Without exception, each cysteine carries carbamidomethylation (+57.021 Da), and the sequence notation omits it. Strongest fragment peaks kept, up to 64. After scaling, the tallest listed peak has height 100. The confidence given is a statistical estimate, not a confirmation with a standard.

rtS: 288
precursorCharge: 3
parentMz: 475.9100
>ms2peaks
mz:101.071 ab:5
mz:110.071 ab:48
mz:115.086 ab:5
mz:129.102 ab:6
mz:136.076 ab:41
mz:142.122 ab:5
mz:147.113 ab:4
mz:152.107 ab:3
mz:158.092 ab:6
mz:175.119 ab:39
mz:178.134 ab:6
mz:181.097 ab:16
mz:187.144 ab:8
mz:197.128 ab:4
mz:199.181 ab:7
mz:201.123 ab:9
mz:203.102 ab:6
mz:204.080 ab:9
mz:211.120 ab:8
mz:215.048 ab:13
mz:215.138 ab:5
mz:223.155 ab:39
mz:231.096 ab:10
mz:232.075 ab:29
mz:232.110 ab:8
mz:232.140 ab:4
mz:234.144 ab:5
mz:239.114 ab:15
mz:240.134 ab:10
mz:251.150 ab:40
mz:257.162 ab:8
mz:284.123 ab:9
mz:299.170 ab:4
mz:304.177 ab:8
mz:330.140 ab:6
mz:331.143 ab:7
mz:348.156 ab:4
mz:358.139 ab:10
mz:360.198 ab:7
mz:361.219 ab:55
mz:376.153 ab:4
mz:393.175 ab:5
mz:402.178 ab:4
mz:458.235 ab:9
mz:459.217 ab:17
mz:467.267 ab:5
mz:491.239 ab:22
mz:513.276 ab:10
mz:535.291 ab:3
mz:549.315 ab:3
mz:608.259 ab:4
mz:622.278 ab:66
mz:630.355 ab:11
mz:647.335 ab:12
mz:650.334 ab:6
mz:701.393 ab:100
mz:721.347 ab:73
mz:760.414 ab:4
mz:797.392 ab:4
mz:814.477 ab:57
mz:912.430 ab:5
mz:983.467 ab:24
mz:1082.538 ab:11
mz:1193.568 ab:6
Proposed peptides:
- LTEVADFHHAASK - 90%
Mods: none | Formula: C63H96N18O20 | Precursor error: +2.3 ppm | Bond coverage: 8 of 12 | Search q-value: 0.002
Interpreted peaks: 110.07 is immonium H, 129.10 is y1-H2O, 147.11 is y1, 187.14 is a2, 197.13 is b2-H2O, 215.14 is b2, 234.14 is y2, 513.28 is y5, 650.33 is y6, 912.43 is y8, 983.47 is y9, 1082.54 is y10, 1193.57 is y11-H2O
Likely co-fragmented peptide: ACVMMQGR, charge 2, m/z 476.71; its peaks: 175.12 is y1, 232.08 is b2, 232.14 is y2, 331.14 is b3, 360.20 is y3, 491.24 is y4, 622.28 is y5, 721.35 is y6

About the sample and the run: Recorded for this sample: material: cells. The protease here was trypsin. Instrument of acquisition: Orbitrap Fusion Lumos.